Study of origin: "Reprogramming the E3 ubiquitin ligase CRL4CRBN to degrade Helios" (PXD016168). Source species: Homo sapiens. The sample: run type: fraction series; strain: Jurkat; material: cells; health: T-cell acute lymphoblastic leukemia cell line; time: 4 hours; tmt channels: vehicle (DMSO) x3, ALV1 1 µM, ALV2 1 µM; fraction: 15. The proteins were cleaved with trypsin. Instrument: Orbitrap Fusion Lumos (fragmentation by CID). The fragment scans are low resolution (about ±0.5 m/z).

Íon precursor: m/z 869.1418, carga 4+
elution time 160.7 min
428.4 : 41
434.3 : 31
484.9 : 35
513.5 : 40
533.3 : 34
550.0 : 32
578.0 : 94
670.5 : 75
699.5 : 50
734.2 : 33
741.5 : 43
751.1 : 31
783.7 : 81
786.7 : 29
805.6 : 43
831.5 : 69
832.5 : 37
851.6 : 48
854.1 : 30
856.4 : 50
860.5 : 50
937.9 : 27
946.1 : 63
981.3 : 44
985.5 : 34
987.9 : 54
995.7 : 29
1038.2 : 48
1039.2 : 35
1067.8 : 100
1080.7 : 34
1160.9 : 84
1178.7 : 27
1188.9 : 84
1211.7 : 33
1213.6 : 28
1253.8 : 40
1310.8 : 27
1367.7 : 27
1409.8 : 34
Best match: [+229.1629]-VEMLEHGEWGSVC[+57.0215]DDTWDLEDAHVVC[+57.0215]R
Estimated confidence: 0.99
Other contenders: n/a
Modified residues: a TMT 6/10/11-plex tag on the N-terminus, carbamidomethylation on C13 and carbamidomethylation on C26
Molecular formula: C145[13C]4H222N39[15N]O50S3
Calculated mass: 3472.5325 Da
Mass error: +1.6 ppm
Bond coverage: 17 of 26
Protein: T-cell differentiation antigen CD6 (CD6, P30203)
Protein's organism: Homo sapiens
Observed mass: 3472.538 Da
Order taken from the database: V1-E5, C13-D15, A22-H23, V25-R27
Peaks accounted for:
m/z 434.3: y3
m/z 533.3: y4
m/z 741.5: y6
m/z 856.4: y7
m/z 985.5: y8
m/z 550.0: y9^2
m/z 1213.6: y10
m/z 751.1: y12^2
m/z 946.1: y15^2
m/z 995.7: y16^2
m/z 1067.8: y18^2
m/z 1160.9: y19^2
m/z 1253.8: y21^2
m/z 831.5: b5
m/z 484.9: b6^2
m/z 513.5: b7^2
m/z 699.5: b10^2
m/z 987.9: b15^2
m/z 1038.2: b16^2
m/z 1188.9: b18^2
m/z 981.3: b23^3
m/z 578.0: b8^2 or y14^3
m/z 832.5: b5 13C